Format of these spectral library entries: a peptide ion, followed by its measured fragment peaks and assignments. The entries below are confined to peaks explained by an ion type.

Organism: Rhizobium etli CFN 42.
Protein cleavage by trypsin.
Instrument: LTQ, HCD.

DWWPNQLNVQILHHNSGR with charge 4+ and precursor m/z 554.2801
BEGIN PEAKS
110.07;12 (imm(H))
159.09;100 (imm(W))
175.12;18 (y1)
212.10;25 (internal PN)
228.13;16 (internal LN)
242.15;7 (internal QL)
243.11;7 (internal NQ)
274.12;90 (a2)
284.10;30 (b2-H2O)
285.64;7 (y5²⁺)
302.11;76 (b2)
340.16;29 (internal PNQ)
342.18;8 (internal NVQ)
354.17;24 (y6²⁺)
398.18;6 (internal WPN)
410.71;12 (y7²⁺)
433.22;19 (y4)
453.25;6 (internal PNQL)
455.26;9 (internal QLNV)
467.26;19 (y8²⁺)
488.19;12 (b3)
522.28;19 (y9-H2O²⁺)
522.77;28 (y9-NH3²⁺)
526.24;7 (internal WPNQ)
531.28;28 (y9²⁺)
567.29;7 (internal PNQLN)
570.27;47 (y5)
576.31;88 (y15³⁺)
580.82;35 (y10²⁺)
629.33;15 (y11-NH3²⁺)
637.84;84 (y11²⁺)
685.87;6 (y12-NH3²⁺)
694.38;44 (y12²⁺)
707.33;51 (y6)
749.90;25 (y13-NH3²⁺)
758.41;27 (y13²⁺)
806.92;11 (y14-NH3²⁺)
815.43;36 (y14²⁺)
820.42;39 (y7)
827.35;13 (b6)
855.45;6 (y15-NH3²⁺)
863.96;20 (y15²⁺)
933.50;19 (y8)
1061.56;17 (y9)
END PEAKS
ID confidence: very strong

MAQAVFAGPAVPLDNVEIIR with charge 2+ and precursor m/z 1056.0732
BEGIN PEAKS
120.08;5 (imm(F))
175.09;3 (a2)
175.12;14 (y1)
200.10;13 (internal AQ)
203.09;5 (b2)
226.12;3 (internal AGP)
271.14;11 (internal AQA)
299.17;8 (internal QAV)
318.18;7 (internal AVF)
325.19;4 (internal GPAV)
331.14;36 (b3)
370.21;9 (internal AQAV)
373.19;5 (internal FAGP)
374.19;4 (a4)
389.22;5 (internal AVFA)
401.29;7 (y3)
402.18;40 (b4)
473.25;9 (a5)
501.25;15 (b5)
530.33;3 (y4)
539.28;3 (internal PLDNV)
631.29;4 (b6-NH3)
648.32;9 (b6)
719.36;3 (b7)
743.44;35 (y6)
858.47;4 (y7)
1051.59;3 (y9-NH3)
1068.61;100 (y9)
1167.68;11 (y10)
1238.71;5 (y11)
1335.77;75 (y12)
1374.77;5 (y13-H2O)
1375.78;5 (y13-H2O isotope)
1392.79;92 (y13)
1463.82;53 (y14)
1610.90;54 (y15)
1709.96;6 (y16)
1710.97;9 (y16 isotope)
END PEAKS
ID confidence: very strong

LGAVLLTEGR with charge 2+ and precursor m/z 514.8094
BEGIN PEAKS
143.12;10 (a2)
158.09;2 (y1-NH3)
171.11;28 (b2)
175.12;16 (y1)
185.17;4 (internal VL-CO)
199.18;5 (internal LL-CO)
213.16;3 (internal VL)
227.18;3 (internal LL)
228.13;11 (internal GAV)
232.14;10 (y2)
242.15;46 (b3)
284.20;4 (internal AVL)
313.22;25 (a4)
335.70;2 (y6-H2O²⁺)
341.22;20 (b4)
361.18;6 (y3)
426.31;8 (a5)
454.30;7 (b5)
462.23;36 (y4)
557.31;2 (y5-H2O)
575.32;68 (y5)
670.39;3 (y6-H2O)
688.40;100 (y6)
787.47;25 (y7)
858.51;16 (y8)
915.53;34 (y9)
END PEAKS
ID confidence: very strong